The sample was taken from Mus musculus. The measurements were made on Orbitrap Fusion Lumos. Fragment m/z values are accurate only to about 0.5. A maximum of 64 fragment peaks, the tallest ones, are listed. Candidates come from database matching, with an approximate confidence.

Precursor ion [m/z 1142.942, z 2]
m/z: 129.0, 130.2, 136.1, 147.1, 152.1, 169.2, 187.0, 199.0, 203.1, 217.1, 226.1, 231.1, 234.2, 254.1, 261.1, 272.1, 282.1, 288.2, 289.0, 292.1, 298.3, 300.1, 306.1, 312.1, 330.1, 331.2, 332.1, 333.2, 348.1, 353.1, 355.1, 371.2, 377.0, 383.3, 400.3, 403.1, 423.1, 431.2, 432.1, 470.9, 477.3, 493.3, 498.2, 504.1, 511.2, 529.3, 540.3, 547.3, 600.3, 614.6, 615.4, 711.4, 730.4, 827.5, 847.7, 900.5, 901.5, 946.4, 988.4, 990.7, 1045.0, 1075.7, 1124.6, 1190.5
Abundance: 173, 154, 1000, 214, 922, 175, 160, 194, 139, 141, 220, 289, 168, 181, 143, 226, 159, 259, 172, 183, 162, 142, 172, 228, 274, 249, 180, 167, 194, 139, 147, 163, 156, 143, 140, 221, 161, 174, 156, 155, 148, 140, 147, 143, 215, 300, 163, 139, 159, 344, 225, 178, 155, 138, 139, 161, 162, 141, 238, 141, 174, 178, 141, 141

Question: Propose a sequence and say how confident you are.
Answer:
1) TEGYAAFQEDSSGDEAES[Phospho]PSK, near certain

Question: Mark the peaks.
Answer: 129.0 (y1-H2O) | 136.1 (imm Y) | 147.1 (y1) | 203.1 (a2) | 217.1 (y2-NH3) | 231.1 (b2) | 234.2 (y2) | 288.2 (b3) | 400.3 (y4-H3PO4) | 423.1 (a4) | 498.2 (y4) | 504.1 (b5-H2O) | 529.3 (y5-H3PO4) | 600.3 (y6-H3PO4) | 827.5 (y7) | 901.5 (y9-H3PO4) | 988.4 (y10-H3PO4) | 1190.5 (y12-H3PO4)

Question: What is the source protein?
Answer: RalA-binding protein 1 (Ralbp1, Q62172), residues 82 to 102.

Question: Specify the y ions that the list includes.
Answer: y1, y2, y4 and y7.

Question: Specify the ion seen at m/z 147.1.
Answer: Ion: y1. m/z: 147.1. Corresponds to the last residue (K), charge 1+.

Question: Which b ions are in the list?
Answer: b2 and b3.